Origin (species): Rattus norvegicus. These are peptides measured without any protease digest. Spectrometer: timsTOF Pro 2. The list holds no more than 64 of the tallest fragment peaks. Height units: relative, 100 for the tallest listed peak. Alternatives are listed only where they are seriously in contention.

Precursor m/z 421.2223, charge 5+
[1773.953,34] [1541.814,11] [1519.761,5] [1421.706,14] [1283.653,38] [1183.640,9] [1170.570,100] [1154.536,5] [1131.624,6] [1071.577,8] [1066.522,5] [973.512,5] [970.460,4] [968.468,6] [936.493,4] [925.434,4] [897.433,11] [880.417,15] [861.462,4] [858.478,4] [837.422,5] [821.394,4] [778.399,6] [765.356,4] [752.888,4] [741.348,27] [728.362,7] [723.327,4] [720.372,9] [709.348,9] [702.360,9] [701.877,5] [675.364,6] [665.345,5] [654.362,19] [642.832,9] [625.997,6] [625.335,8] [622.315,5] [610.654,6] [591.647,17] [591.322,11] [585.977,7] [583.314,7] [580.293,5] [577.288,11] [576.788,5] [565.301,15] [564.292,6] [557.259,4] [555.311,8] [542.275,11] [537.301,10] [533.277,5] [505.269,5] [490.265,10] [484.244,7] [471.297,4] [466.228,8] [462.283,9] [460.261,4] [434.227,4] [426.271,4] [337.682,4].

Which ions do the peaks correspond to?
434.23 y4
741.35 y7
897.43 y8
542.28 y10(2+)
1170.57 y11
1283.65 y12
1519.76 y14
591.65 y16(3+)
625.34 y17(3+)
583.31 b5
585.98 b16(3+)
723.33 y7-H2O
880.42 y8-NH3
490.27 y9-NH3(2+)
1066.52 y10-NH3
533.28 y10-H2O(2+)
576.79 y11-H2O(2+)
577.29 y11-NH3(2+)
701.88 y13-H2O(2+)
702.36 y13-NH3(2+)
565.30 b5-H2O
665.35 b6-NH3
555.31 a5
484.24 int ETPR

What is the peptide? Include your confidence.
VETPRVHISSVRSGYSTAR (firm)

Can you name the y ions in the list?
y4, y7, y8, y10, y11, y12, y14, y16 and y17.

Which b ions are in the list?
b5 and b16.

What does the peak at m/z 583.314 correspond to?
The peak at m/z 583.314 belongs to b5, i.e. the first 5 residues (VETPR), charge 1+.

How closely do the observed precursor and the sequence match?
The mass error is -13.2 ppm, as the calculated m/z is 421.2278.